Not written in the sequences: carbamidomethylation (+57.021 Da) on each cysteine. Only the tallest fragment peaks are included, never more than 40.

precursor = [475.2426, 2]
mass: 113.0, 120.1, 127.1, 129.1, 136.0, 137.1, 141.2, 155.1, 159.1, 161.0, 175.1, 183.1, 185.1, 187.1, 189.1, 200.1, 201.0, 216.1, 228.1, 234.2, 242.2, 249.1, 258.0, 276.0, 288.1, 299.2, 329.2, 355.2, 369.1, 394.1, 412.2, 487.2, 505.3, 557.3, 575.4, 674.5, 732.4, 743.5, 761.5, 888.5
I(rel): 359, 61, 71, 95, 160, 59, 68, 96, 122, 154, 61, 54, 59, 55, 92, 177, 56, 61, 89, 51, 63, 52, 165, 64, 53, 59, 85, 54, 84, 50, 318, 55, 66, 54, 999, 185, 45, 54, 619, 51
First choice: GMSVYGLGR[+10.0083]
Certainty: 99%
Modified residues: a heavy SILAC label on R9
Calculated mass: 948.4727 Da
Error: -2.1 ppm
Backbone bonds with an ion: 7 of 8
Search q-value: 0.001
Assignments: immonium Y 136.0 | a2 161.0 | y1 185.1 | b2 189.1 | y2 242.2 | b3-H2O 258.0 | b3 276.0 | y5(2+) 288.1 | y3 355.2 | y4 412.2 | y5 575.4 | y6 674.5 | y7-H2O 743.5 | y7 761.5

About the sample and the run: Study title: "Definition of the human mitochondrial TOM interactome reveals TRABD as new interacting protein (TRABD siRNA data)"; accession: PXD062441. Species: Homo sapiens. The sample: strain: HEK293 Flp-In T-REx; material: whole cell lysate; medium: SILAC DMEM high glucose with 10% dialyzed FBS; time: 72 h after siRNA transfection; silac mix: TRABD siRNA versus non-targeting siRNA. The digest was prepared with trypsin. The instrument was Orbitrap Ascend, and the fragmentation method was HCD. Fragment m/z values are accurate only to about 0.5.